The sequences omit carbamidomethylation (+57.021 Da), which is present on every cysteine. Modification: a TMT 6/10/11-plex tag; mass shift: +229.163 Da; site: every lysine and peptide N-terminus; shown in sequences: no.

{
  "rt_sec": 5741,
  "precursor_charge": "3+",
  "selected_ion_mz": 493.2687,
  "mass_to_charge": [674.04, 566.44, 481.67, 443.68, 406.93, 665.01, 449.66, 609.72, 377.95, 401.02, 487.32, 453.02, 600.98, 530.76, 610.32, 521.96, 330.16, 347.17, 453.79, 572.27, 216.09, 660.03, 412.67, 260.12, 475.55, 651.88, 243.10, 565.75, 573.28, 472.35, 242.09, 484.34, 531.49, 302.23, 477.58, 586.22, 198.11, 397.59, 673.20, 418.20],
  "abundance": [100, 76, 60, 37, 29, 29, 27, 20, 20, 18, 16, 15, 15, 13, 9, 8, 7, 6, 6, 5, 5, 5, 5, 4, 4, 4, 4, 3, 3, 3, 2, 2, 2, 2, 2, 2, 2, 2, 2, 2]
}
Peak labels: 242.09 y2-H2O+ | 243.10 y2-NH3+ | 260.12 y2+ | 330.16 y3-NH3+ | 347.17 y3+ | 377.95 b9+++ | 406.93 b10+++ | 418.20 y4+ | 449.66 b11+++ | 530.76 b8++ | 566.44 b9++ | 600.98 b10-H2O++ | 609.72 b10++ | 665.01 b11-H2O++ | 674.04 b11++
Suggested sequence: HHVALDSAASQL
Probability: 80%
Runners-up: other (confidence 20%)
Measured neutral mass: 1476.784 Da

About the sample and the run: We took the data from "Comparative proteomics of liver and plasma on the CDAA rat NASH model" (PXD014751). Sample species: Rattus norvegicus. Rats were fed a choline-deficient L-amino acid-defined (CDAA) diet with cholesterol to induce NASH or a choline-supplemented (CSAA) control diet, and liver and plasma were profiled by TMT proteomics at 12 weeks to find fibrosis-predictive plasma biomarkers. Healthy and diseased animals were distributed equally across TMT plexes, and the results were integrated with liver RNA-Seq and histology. Sample details: strain: Han Wistar (RjHan:WI); time: 12 weeks on diet; diet: CDAA and CSAA animals mixed in one TMT plex. The enzyme used for digestion was trypsin. Instrument and fragmentation method: Orbitrap Fusion Lumos, CID. Fragment m/z values are accurate only to about 0.5.